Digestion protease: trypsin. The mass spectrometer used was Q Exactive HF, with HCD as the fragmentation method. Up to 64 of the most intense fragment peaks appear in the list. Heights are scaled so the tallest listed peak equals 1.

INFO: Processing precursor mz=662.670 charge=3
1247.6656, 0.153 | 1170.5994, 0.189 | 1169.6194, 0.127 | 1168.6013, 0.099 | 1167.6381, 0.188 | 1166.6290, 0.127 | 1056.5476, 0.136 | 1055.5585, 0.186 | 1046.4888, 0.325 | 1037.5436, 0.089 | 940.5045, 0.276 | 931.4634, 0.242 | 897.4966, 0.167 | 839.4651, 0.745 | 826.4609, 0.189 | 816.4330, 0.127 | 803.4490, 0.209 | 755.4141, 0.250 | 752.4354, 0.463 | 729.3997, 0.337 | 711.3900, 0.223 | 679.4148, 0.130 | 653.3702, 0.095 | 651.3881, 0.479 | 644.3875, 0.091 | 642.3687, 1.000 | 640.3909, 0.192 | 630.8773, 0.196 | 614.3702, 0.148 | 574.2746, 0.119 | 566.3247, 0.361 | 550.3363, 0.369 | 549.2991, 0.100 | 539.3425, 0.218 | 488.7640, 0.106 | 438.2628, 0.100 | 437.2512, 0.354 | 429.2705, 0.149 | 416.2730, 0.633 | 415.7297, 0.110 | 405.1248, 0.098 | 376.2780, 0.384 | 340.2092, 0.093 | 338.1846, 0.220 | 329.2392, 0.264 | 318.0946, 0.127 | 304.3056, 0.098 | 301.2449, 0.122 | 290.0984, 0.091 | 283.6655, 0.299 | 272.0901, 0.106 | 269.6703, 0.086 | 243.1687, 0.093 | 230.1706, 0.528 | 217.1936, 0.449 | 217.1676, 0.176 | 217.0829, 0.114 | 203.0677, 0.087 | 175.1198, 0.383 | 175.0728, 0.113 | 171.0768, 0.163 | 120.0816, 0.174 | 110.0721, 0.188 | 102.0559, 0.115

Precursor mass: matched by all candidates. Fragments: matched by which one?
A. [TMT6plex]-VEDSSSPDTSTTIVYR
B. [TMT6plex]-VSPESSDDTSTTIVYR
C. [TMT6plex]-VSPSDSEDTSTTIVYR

Pick B, [TMT6plex]-VSPESSDDTSTTIVYR. How many b and y ions match? 11 for A, 15 for B and 12 for C.

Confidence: secure
Peaks accounted for:
642.3687  b4
839.4651  y7
416.2730  b2
230.1706  cleaved tag
651.3881  y5
752.4354  y6
175.1198  y1
550.3363  y4
437.2512  y3
729.3997  b5
1046.4888  b8
940.5045  y8
329.2392  b1
931.4634  b7
711.3900  b5-18
338.1846  y2
614.3702  a4
318.0946  SDD internal
816.4330  b6
301.2449  a1
102.0559  E immonium
217.0829  ES internal
175.0728  SS internal
272.0901  SSD-18 internal
405.1248  SSDD internal
290.0984  SSD internal
203.0677  SD internal